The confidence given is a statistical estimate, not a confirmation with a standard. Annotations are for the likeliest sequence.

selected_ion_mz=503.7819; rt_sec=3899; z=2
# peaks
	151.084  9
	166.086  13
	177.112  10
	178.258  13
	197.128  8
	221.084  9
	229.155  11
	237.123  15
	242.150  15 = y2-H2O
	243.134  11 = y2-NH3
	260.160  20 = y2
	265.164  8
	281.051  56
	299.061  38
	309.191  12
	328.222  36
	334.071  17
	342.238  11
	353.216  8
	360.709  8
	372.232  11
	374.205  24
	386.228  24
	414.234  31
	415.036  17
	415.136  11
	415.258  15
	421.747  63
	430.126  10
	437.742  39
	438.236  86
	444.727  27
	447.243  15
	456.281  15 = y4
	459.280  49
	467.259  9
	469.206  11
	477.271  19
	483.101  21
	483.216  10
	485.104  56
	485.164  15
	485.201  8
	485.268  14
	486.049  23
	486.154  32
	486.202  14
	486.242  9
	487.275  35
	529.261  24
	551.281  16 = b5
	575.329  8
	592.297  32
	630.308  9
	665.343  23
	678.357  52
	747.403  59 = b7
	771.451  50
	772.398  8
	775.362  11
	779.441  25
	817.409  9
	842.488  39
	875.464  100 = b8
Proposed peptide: LPEPNPVQI [fair, 70%] / LQKDYVQL [speculative, 20%]
More than one sequence is compatible with the scan.
Measured neutral mass: 1005.549 Da

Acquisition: Biological source: Homo sapiens. Conditions of this sample: material: brain tumor tissue; clinical group: medulloblastoma; extract: HLA class I immunoprecipitation (W6/32). Data were acquired on peptides that had not been treated with a protease. Precursors were fragmented using CID; instrument: Orbitrap Fusion Lumos.